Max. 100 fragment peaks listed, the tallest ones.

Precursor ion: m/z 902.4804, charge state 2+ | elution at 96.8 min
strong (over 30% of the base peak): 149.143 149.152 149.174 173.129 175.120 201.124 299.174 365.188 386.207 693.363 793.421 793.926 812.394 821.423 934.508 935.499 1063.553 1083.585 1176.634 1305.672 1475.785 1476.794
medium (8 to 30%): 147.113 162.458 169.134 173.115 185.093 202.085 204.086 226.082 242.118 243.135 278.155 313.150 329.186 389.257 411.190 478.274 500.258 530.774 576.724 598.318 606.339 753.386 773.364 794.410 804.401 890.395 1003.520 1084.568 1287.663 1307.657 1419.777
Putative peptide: TVQGLEIELQSQLSMK - very high
Molecular formula: C77H134N20O27S
Monoisotopic mass: 1802.9448 Da
Matched intensity: 60%
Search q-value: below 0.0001
Protein match: Keratin 15 (KRT15, A0A8D1RBU8)
Species: Sus scrofa
Measured neutral mass: 1802.946 Da
Residues the ladder does not order: T1-V2
Peak assignments: 1063.553: y9+, 1305.672: y11+, 1176.634: y10+, 173.129: a2+, 693.363: y6+, 1476.794: y13+ 13C, 793.926: y14-H2O++ 13C, 934.508: y8+, 365.188: y3+, 1475.785: y13+, 821.423: y7+, 386.207: b4+, 793.421: y14-H2O++, 201.124: b2+, 299.174: int. QGL, 478.274: y4+, 278.155: y2+, 243.135: int. LE, 1287.663: y11-H2O+, 329.186: b3+, 804.401: y7-NH3+, 606.339: y5+, 147.113: y1+

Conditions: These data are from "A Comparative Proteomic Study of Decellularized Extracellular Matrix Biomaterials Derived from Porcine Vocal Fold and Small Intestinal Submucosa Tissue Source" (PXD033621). The sample comes from Sus scrofa. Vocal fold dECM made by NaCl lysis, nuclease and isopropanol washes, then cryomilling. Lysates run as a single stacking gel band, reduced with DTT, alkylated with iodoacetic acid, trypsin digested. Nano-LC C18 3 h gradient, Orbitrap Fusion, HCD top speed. Sample conditions: material: vocal fold; treatment: decellularized. Digestion enzyme: trypsin. Mass spectrometer used: Orbitrap Fusion.